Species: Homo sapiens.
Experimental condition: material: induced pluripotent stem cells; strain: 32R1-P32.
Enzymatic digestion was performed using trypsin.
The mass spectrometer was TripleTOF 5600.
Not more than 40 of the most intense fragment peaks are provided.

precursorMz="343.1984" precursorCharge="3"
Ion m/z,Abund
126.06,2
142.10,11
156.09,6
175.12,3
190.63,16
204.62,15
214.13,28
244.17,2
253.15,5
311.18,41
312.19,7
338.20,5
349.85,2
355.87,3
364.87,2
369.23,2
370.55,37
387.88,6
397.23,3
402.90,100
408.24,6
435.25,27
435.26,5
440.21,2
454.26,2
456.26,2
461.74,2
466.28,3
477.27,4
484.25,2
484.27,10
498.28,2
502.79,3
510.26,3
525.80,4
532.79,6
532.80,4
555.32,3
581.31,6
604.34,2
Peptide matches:
- RGPPPPPPGR - 0.90
Intensity explained: 26% | Source protein: Heterogeneous nuclear ribonucleoprotein K (HNRNPK, P61978) | Measured neutral mass: 1026.573 Da
Peak assignments: 311.18: b3; 214.13: b2; 204.62: b4++; 156.09: b3++; 408.24: b4; 253.15: b5++; 175.12: y1